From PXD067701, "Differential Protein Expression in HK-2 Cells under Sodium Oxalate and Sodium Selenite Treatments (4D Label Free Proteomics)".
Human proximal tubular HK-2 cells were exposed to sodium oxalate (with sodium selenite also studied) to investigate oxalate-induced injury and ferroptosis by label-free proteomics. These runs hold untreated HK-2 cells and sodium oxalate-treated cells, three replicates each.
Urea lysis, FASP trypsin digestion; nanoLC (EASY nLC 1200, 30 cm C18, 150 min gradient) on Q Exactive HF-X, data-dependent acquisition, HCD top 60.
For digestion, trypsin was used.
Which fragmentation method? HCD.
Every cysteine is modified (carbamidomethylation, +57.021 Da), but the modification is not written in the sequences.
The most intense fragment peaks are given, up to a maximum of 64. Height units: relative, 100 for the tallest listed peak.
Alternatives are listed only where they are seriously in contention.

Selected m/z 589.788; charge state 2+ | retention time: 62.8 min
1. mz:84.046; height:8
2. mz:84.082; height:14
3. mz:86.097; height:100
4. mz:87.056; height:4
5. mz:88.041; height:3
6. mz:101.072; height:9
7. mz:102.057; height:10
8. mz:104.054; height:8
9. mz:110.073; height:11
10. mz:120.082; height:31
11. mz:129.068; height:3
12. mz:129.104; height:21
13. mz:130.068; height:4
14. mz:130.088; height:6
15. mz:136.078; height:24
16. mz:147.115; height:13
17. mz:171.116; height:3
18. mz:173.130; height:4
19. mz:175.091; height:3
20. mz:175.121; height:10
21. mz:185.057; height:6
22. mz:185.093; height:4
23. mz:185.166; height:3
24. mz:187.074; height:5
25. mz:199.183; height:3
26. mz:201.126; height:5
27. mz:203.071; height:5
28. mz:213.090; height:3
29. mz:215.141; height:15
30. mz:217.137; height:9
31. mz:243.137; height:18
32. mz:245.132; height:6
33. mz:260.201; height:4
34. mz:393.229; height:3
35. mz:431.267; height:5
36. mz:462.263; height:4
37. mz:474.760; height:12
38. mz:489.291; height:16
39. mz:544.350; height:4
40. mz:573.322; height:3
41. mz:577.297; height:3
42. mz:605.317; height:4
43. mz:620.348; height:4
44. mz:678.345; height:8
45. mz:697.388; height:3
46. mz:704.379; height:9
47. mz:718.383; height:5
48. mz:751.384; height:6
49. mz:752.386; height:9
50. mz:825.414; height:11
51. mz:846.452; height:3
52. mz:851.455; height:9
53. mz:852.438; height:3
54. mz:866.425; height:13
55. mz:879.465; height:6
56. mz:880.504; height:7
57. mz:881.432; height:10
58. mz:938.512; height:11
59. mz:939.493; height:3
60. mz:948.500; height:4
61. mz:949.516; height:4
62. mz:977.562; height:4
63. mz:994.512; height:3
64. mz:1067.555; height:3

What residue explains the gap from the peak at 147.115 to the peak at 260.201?
The step is 113.086; leucine or isoleucine (L/I) has residue mass 113.084 and matches it.

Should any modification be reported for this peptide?
No, there is none to report.

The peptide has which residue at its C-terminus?
Residue: lysine (K).

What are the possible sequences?
DDPFCIGNLK, confident

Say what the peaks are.
Imm-K-NH3 at 84.082 | Imm-L/I at 86.097 | Imm-N at 87.056 | a1 at 88.041 | Imm-F at 120.082 | y1-H2O at 129.104 | y1-NH3 at 130.088 | y1 at 147.115 | a2 at 203.071 | y2 at 260.201 | y4 at 431.267 | y8^2 at 474.760 | y5 at 544.350 | y6 at 704.379 | y7 at 851.455 | y8 at 948.500

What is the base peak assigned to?
m/z 86.097 = Imm-L/I; the immonium ion of leucine or isoleucine.

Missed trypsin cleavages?
Missed cleavages: none.